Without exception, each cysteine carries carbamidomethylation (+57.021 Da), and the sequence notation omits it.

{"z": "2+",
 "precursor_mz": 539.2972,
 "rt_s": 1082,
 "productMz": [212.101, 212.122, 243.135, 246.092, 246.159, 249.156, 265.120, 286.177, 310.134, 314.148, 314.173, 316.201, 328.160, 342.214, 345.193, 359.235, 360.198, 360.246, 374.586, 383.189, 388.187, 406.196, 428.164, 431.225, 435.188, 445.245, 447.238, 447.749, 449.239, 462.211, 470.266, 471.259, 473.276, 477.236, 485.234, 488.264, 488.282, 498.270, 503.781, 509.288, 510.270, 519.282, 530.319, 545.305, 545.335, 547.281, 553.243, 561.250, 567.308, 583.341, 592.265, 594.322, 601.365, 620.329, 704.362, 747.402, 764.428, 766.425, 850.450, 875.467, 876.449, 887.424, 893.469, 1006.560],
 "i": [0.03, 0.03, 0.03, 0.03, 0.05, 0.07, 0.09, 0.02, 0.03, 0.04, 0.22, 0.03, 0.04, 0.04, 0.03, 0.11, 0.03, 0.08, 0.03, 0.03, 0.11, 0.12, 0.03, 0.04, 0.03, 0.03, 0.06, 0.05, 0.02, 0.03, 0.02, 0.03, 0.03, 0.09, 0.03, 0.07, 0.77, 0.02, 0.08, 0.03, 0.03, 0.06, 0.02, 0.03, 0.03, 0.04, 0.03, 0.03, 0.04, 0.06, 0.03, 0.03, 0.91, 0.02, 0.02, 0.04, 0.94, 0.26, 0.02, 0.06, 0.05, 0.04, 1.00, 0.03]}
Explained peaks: [(243.135, "internal LE"), (246.159, "y2"), (286.177, "a3"), (314.173, "b3"), (342.214, "y3-17"), (359.235, "y3"), (388.187, "internal LEY-18"), (406.196, "internal LEY"), (447.238, "y7^2+"), (449.239, "a4"), (470.266, "y4-18"), (471.259, "y4-17"), (477.236, "b4"), (488.282, "y4"), (503.781, "y8^2+"), (519.282, "internal LEYL"), (601.365, "y5"), (747.402, "y6-17"), (764.428, "y6"), (875.467, "y7-18"), (876.449, "y7-17"), (893.469, "y7"), (1006.560, "y8")]
Hits:
* ALEYLEIAR: 99%
Chemical formula: C49H80N12O15; Mass error: -6.3 ppm; Bond coverage: 7 of 8; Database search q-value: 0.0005; Taxon: Akkermansia muciniphila

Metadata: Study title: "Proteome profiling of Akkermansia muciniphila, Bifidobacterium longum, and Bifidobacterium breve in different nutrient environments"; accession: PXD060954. Sample from Akkermansia muciniphila ATCC BAA-835. Sample details: strain: ATCC BAA-835; treatment: monoculture; medium: BHI base medium; material: cell pellet; time: 24 h. The digesting enzyme was trypsin. The measurements were made on timsTOF Pro.